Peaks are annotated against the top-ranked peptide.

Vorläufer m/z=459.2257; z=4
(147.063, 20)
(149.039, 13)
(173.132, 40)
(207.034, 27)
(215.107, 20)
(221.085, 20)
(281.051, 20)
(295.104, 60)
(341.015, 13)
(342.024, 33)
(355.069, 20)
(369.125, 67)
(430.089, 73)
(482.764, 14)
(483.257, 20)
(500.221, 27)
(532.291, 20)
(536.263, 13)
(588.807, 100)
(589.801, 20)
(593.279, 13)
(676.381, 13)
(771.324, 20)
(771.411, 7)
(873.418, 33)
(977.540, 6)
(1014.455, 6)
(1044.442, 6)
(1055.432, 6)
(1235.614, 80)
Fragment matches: y9^2 = 532.291; y4 = 536.263; y10^2 = 589.801; b12^2 = 593.279; b8 = 771.324; y11 = 1235.614
Best candidate: SHSSTVGDVSDILSHHR
How sure: 0.90
PTMs: none
Elemental formula: C75H120N26O28
Monoisotopic mass: 1832.8765 Da
Precursor mass error: -1.5 ppm
Intensity explained: 20%
Cleavages seen: 5 of 16
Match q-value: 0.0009
Measured neutral mass: 1832.874 Da

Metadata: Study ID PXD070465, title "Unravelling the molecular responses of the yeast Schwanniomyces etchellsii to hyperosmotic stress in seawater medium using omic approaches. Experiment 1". Schwanniomyces etchellsii was grown in freshwater-based (YPD) or seawater-based (SW-YPD) medium and sampled at different growth stages. Proteomes were compared to find molecular features behind its halotolerance. The peptides result from digestion with trypsin. Data were collected on TripleTOF 6600+.